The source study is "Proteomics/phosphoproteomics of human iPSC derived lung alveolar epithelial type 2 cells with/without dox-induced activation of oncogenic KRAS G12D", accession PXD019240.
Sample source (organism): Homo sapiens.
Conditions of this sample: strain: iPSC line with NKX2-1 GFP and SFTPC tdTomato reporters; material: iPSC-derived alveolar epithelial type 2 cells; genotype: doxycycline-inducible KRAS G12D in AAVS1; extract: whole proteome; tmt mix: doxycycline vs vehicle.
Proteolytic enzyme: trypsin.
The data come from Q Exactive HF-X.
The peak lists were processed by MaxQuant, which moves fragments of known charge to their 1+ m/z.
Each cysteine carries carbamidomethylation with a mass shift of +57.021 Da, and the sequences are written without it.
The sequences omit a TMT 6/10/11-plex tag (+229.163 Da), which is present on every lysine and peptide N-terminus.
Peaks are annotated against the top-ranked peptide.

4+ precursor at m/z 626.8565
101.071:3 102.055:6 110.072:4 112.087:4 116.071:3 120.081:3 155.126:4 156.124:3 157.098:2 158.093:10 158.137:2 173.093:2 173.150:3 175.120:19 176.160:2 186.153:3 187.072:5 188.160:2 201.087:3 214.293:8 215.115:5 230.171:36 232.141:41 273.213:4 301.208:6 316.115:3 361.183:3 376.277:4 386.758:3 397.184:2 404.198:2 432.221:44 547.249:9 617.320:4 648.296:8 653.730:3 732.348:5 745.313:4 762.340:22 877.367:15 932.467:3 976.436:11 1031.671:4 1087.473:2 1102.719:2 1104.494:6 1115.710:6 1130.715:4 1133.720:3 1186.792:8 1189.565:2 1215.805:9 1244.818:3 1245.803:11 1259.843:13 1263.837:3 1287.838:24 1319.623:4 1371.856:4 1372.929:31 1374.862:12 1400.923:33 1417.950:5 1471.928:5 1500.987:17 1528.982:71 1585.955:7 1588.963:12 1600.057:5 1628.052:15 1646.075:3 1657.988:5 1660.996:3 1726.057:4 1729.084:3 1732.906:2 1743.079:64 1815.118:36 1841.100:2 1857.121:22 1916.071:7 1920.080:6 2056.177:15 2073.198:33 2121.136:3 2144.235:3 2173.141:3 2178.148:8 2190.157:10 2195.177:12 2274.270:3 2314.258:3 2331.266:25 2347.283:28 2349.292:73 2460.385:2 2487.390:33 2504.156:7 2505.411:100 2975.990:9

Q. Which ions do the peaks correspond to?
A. 101.071 -> imm. Q | 102.055 -> imm. E | 112.087 -> imm. R-NH3 | 158.093 -> y1-NH3 | 173.093 -> AE-CO internal | 175.120 -> y1 | 187.072 -> DA internal | 201.087 -> AE internal | 215.115 -> y2-NH3 | 230.171 -> whole tag | 232.141 -> y2 | 273.213 -> a1 | 301.208 -> b1 | 316.115 -> DAE internal | 361.183 -> y3 | 386.758 -> b3 2+ | 432.221 -> y4 | 547.249 -> y5 | 648.296 -> y6 | 745.313 -> y7-NH3 | 762.340 -> y7 | 877.367 -> y8 | 976.436 -> y9 | 1087.473 -> y10-NH3 | 1104.494 -> y10 | 1186.792 -> b5 | 1259.843 -> a6 | 1287.838 -> b6 | 1372.929 -> a7 | 1400.923 -> b7 | 1500.987 -> a8 | 1528.982 -> b8 | 1600.057 -> a9 | 1628.052 -> b9 | 1726.057 -> b10-NH3 | 1732.906 -> y14 | 1743.079 -> b10 | 1857.121 -> b11 | 2056.177 -> b13-NH3 | 2073.198 -> b13 | 2144.235 -> b14

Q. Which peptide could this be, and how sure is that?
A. AKNGKTIQVDNTDAEGR, probability 0.99

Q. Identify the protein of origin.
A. Cytosol aminopeptidase (LAP3, P28838), residues 352 to 368.